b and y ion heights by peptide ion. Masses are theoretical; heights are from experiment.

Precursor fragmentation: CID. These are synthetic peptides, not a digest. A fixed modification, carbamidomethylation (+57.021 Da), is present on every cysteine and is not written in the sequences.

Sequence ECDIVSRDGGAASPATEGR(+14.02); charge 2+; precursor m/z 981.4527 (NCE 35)
<pre>
• 290.081|1 [b2+]
• 375.199|2 [y3+]
• 476.246|2 [y4+]
• 518.192|1 [b4+]
• 545.235|1 [b10++]
• 547.283|2 [y5+]
• 617.260|1 [b5+]
• 629.810|4 [y13++]
• 644.336|16 [y6+]
• 673.326|5 [y14++]
• 704.292|1 [b6+]
• 722.861|4 [y15++]
• 731.368|12 [y7+]
• 779.403|100 [y16++]
• 802.405|8 [y8+]
• 836.916|15 [y17++]
• 858.878|1 [b17++]
• 860.393|10 [b7+]
• 873.442|5 [y9+]
• 916.931|47 [y18++]
• 930.464|5 [y10+]
• 975.420|22 [b8+]
• 987.485|29 [y11+]
• 1032.442|4 [b9+]
• 1089.463|4 [b10+]
• 1102.512|14 [y12+]
• 1160.500|4 [b11+]
• 1231.537|9 [b12+]
• 1258.613|2 [y13+]
• 1318.569|16 [b13+]
• 1345.646|1 [y14+]
• 1415.622|1 [b14+]
• 1486.659|4 [b15+]
• 1587.707|4 [b16+]
• 1716.749|20 [b17+]
• 1773.771|6 [b18+]
</pre>

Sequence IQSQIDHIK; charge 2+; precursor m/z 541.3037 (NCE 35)
<pre>
• 242.150|19 [b2+]
• 260.197|3 [y2+]
• 329.182|3 [b3+]
• 397.256|7 [y3+]
• 411.709|5 [b7++]
• 420.732|3 [y7++]
• 457.241|3 [b4+]
• 484.762|13 [y8++]
• 512.283|11 [y4+]
• 570.325|2 [b5+]
• 625.367|7 [y5+]
• 685.352|4 [b6+]
• 753.425|7 [y6+]
• 822.410|11 [b7+]
• 840.457|100 [y7+]
• 935.495|9 [b8+]
• 968.516|2 [y8+]
</pre>

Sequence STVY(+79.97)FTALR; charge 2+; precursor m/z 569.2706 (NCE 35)
<pre>
• 175.119|7 [y1+]
• 189.087|4 [b2+]
• 288.155|18 [b3+]
• 359.240|22 [y3+]
• 460.288|16 [y4+]
• 475.231|100 [y7++]
• 525.755|14 [y8++]
• 531.185|19 [b4+]
• 607.356|24 [y5+]
• 678.253|6 [b5+]
• 779.301|10 [b6+]
• 850.338|70 [b7+]
• 949.454|31 [y7+]
• 963.422|15 [b8+]
</pre>

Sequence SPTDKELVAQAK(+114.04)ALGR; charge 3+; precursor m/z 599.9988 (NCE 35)
<pre>
• 175.119|5 [y1+]
• 185.092|5 [b2+]
• 232.140|53 [y2+]
• 286.140|2 [b3+]
• 329.703|13 [y5++]
• 345.224|43 [y3+]
• 365.222|36 [y6++]
• 386.198|4 [b7++]
• 401.167|12 [b4+]
• 416.262|100 [y4+]
• 429.251|13 [y7++]
• 435.732|11 [b8++]
• 464.770|45 [y8++]
• 471.251|18 [b9++]
• 514.304|30 [y9++]
• 529.262|11 [b5+]
• 535.280|27 [b10++]
• 570.846|49 [y10++]
• 635.367|8 [y11++]
• 658.304|81 [b6+]
• 691.867|40 [b12++]
• 699.415|22 [y12++]
• 727.386|23 [b13++]
• 729.437|86 [y6+]
• 756.928|15 [y13++]
• 771.388|30 [b7+]
• 783.928|83 [b14++]
• 807.452|22 [y14++]
• 812.439|19 [b15++]
• 855.979|4 [y15++]
• 857.495|32 [y7+]
• 870.457|67 [b8+]
• 928.532|19 [y8+]
• 941.494|41 [b9+]
• 1027.601|2 [y9+]
• 1069.552|17 [b10+]
• 1140.589|11 [b11+]
</pre>

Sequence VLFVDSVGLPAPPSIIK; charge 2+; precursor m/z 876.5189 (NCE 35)
<pre>
• 574.324|2 [b5+]
• 654.419|28 [y6+]
• 661.356|3 [b6+]
• 725.456|1 [y7+]
• 760.424|10 [b7+]
• 770.443|2 [y15++]
• 817.445|8 [b8+]
• 822.508|100 [y8+]
• 930.529|35 [b9+]
• 935.592|11 [y9+]
• 992.614|42 [y10+]
• 1091.682|5 [y11+]
• 1098.619|11 [b11+]
• 1178.714|4 [y12+]
• 1293.741|5 [y13+]
• 1492.841|2 [b15+]
• 1605.925|3 [b16+]
</pre>

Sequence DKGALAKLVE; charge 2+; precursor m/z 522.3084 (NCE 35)
<pre>
• 148.060|3 [y1+]
• 244.129|17 [b2+]
• 247.129|14 [y2+]
• 278.658|2 [b6++]
• 301.151|3 [b3+]
• 342.706|1 [b7++]
• 360.213|4 [y3+]
• 372.188|14 [b4+]
• 399.248|9 [b8++]
• 400.747|1 [y8++]
• 448.782|86 [b9++]
• 464.795|86 [y9++]
• 485.272|25 [b5+]
• 488.308|17 [y4+]
• 556.309|29 [b6+]
• 559.345|36 [y5+]
• 672.429|38 [y6+]
• 684.404|24 [b7+]
• 743.466|15 [y7+]
• 797.488|29 [b8+]
• 800.488|100 [y8+]
• 896.556|33 [b9+]
</pre>

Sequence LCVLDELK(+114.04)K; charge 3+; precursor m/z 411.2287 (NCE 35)
<pre>
• 147.113|5 [y1+]
• 251.671|7 [y3++]
• 274.122|33 [b2+]
• 316.192|4 [y4++]
• 373.190|47 [b3+]
• 389.251|37 [y2+]
• 430.248|20 [y6++]
• 479.782|62 [y7++]
• 486.274|10 [b4+]
• 502.335|23 [y3+]
• 543.287|2 [b8++]
• 559.797|100 [y8++]
• 601.301|21 [b5+]
• 631.377|7 [y4+]
• 730.344|17 [b6+]
• 746.404|16 [y5+]
• 843.428|1 [b7+]
• 859.488|3 [y6+]
</pre>

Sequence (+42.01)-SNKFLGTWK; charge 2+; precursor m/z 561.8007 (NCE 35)
<pre>
• 244.093|1 [b2+]
• 316.674|3 [b5++]
• 333.192|13 [y2+]
• 372.188|7 [b3+]
• 434.240|6 [y3+]
• 440.258|9 [y7++]
• 488.748|6 [b8++]
• 491.261|43 [y4+]
• 497.279|24 [y8++]
• 519.256|15 [b4+]
• 604.345|51 [y5+]
• 632.340|14 [b5+]
• 689.362|2 [b6+]
• 751.414|100 [y6+]
• 790.409|2 [b7+]
• 879.509|10 [y7+]
• 976.489|3 [b8+]
• 993.552|2 [y8+]
</pre>

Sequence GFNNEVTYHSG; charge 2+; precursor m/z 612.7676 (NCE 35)
<pre>
• 205.097|2 [b2+]
• 282.624|4 [y5++]
• 300.130|15 [y3+]
• 319.140|2 [b3+]
• 433.183|3 [b4+]
• 463.194|19 [y4+]
• 510.723|23 [y9++]
• 531.736|9 [b9++]
• 562.226|19 [b5+]
• 564.241|100 [y5+]
• 575.252|7 [b10++]
• 584.257|8 [y10++]
• 661.294|24 [b6+]
• 663.310|41 [y6+]
• 762.342|7 [b7+]
• 792.352|13 [y7+]
• 906.395|12 [y8+]
• 925.405|8 [b8+]
• 1020.438|11 [y9+]
• 1062.464|7 [b9+]
</pre>

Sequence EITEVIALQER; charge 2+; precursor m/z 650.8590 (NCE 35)
<pre>
• 243.134|8 [b2+]
• 304.162|22 [y2+]
• 344.182|6 [b3+]
• 414.751|6 [y7++]
• 432.220|72 [y3+]
• 473.224|12 [b4+]
• 479.272|4 [y8++]
• 529.796|18 [y9++]
• 545.304|64 [y4+]
• 572.293|54 [b5+]
• 586.338|64 [y10++]
• 616.341|100 [y5+]
• 685.377|32 [b6+]
• 729.425|98 [y6+]
• 756.414|34 [b7+]
• 828.494|26 [y7+]
• 869.498|42 [b8+]
• 957.536|12 [y8+]
• 997.556|12 [b9+]
• 1058.584|28 [y9+]
• 1126.599|4 [b10+]
</pre>

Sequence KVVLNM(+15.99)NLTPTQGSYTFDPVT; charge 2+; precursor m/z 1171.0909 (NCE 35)
<pre>
• 431.214|5 [y4+]
• 440.323|2 [b4+]
• 578.282|2 [y5+]
• 679.330|5 [y6+]
• 701.401|3 [b6+]
• 815.444|3 [b7+]
• 831.930|2 [b15++]
• 842.393|7 [y7+]
• 882.453|5 [b16++]
• 928.528|27 [b8+]
• 929.425|9 [y8+]
• 955.988|4 [b17++]
• 986.447|10 [y9+]
• 1013.501|23 [b18++]
• 1029.576|100 [b9+]
• 1062.027|4 [b19++]
• 1111.562|37 [b20++]
• 1114.505|8 [y10+]
• 1126.629|3 [b10+]
• 1215.553|2 [y11+]
• 1227.677|6 [b11+]
• 1312.606|82 [y12+]
• 1355.735|19 [b12+]
• 1412.757|5 [b13+]
• 1413.653|27 [y13+]
• 1499.789|10 [b14+]
• 1526.737|2 [y14+]
• 1640.780|3 [y15+]
• 1662.852|13 [b15+]
• 1763.900|7 [b16+]
• 1901.859|2 [y17+]
• 1910.968|14 [b17+]
</pre>

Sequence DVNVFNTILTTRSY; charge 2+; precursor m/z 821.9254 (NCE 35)
<pre>
• 269.113|14 [y2+]
• 329.146|17 [b3+]
• 425.214|27 [y3+]
• 428.214|30 [b4+]
• 526.262|39 [y4+]
• 575.282|15 [b5+]
• 608.322|2 [y10++]
• 627.310|81 [y5+]
• 657.856|5 [y11++]
• 687.872|61 [b12++]
• 689.325|12 [b6+]
• 714.878|11 [y12++]
• 731.388|100 [b13++]
• 740.394|74 [y6+]
• 764.412|4 [y13++]
• 790.373|18 [b7+]
• 853.478|19 [y7+]
• 903.457|29 [b8+]
• 954.525|18 [y8+]
• 1016.541|41 [b9+]
• 1068.568|31 [y9+]
• 1117.589|24 [b10+]
• 1215.637|55 [y10+]
• 1218.636|9 [b11+]
• 1314.705|6 [y11+]
• 1374.738|51 [b12+]
• 1428.748|2 [y12+]
• 1461.770|1 [b13+]
</pre>